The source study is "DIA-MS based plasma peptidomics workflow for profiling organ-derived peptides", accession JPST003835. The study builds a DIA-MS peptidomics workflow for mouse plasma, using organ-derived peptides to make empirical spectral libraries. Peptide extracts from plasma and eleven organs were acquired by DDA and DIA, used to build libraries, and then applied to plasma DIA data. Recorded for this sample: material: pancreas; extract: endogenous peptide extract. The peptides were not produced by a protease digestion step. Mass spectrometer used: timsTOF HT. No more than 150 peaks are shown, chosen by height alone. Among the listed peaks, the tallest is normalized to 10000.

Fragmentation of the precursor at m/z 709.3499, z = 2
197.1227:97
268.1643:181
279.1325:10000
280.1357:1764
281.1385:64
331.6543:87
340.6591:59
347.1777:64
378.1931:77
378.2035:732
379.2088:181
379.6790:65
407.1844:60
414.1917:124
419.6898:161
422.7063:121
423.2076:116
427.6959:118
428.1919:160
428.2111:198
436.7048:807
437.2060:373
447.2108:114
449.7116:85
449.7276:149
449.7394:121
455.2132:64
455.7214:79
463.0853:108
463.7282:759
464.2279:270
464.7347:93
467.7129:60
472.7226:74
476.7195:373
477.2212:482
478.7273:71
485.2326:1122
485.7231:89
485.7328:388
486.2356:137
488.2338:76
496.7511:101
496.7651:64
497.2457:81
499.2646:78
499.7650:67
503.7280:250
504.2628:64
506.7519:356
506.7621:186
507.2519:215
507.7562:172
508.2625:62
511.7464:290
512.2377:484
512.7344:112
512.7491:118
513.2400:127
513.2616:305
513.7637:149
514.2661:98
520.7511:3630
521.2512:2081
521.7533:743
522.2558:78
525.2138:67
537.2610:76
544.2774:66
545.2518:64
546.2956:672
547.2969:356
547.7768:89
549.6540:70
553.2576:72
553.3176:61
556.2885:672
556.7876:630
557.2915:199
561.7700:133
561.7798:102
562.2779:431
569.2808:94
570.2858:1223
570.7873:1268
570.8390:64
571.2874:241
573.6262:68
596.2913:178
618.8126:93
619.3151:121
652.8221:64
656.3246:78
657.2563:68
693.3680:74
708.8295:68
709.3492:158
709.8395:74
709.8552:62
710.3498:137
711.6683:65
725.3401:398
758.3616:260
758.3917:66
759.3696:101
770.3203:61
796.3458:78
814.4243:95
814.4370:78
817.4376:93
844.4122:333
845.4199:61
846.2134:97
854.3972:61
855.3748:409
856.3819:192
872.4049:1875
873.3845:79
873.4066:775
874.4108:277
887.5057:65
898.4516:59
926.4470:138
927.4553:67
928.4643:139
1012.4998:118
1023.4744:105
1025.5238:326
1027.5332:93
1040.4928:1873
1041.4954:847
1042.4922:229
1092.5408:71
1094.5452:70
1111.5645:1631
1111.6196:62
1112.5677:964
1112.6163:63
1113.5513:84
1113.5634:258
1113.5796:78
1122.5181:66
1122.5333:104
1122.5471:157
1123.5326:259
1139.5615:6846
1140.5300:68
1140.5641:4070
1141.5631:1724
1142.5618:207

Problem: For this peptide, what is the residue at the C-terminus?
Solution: The residue is tyrosine (Y).

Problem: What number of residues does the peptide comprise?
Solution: 12 amino acid residues.

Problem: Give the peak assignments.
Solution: int PAV at 268.1643; y2 at 279.1325; y2 isotope at 280.1357; y2 2nd isotope at 281.1385; y3 at 378.2035; y3 isotope at 379.2088; b7-H2O^2+ at 427.6959; b7-NH3^2+ at 428.1919; b7^2+ at 436.7048; b7^2+ isotope at 437.2060; b8-NH3^2+ at 476.7195; b8^2+ at 485.2326; b8^2+ isotope at 485.7328; b8^2+ 2nd isotope at 486.2356; b9-H2O^2+ at 511.7464; b9-NH3^2+ at 512.2377; b9-NH3^2+ isotope at 512.7344; b9-NH3^2+ 2nd isotope at 513.2400; b9^2+ at 520.7511; b9^2+ isotope at 521.2512; b9^2+ 2nd isotope at 521.7533; b9^2+ 3rd isotope at 522.2558; y5 at 546.2956; y5 isotope at 547.2969; b10-NH3^2+ at 561.7700; b10^2+ at 570.2858; b10^2+ isotope at 570.7873; b10^2+ 2nd isotope at 571.2874; b5 at 596.2913; b11^2+ at 618.8126; b11^2+ isotope at 619.3151; y6 at 693.3680; precursor^2+ at 709.3492; precursor^2+ isotope at 709.8552; b6 at 725.3401; int PNNREF at 758.3616; int PNNREF isotope at 759.3696; a7 at 844.4122; a7 isotope at 845.4199; b7-H2O at 854.3972; b7-NH3 at 855.3748; b7-NH3 isotope at 856.3819; b7 at 872.4049; b7 isotope at 873.4066; b7 2nd isotope at 874.4108; a9 at 1012.4998; b9-NH3 at 1023.4744; b9 at 1040.4928; b9 isotope at 1041.4954; b9 2nd isotope at 1042.4922; y9 at 1092.5408; a10 at 1111.5645; a10 isotope at 1112.5677; a10 2nd isotope at 1113.5634; b10-NH3 at 1122.5333; b10 at 1139.5615; b10 isotope at 1140.5641; b10 2nd isotope at 1141.5631; b10 3rd isotope at 1142.5618

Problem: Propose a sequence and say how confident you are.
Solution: NPNNREFPAVPY
Estimated confidence: 99%

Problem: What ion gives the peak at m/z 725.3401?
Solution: Ion: b6. m/z: 725.3401. Corresponds to the first 6 residues (NPNNRE), charge 1+.

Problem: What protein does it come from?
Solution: Pancreatic alpha-amylase 2a5 (Amy2a5, P00688), residues 135 to 146; it is shared, with other genes numbering 3.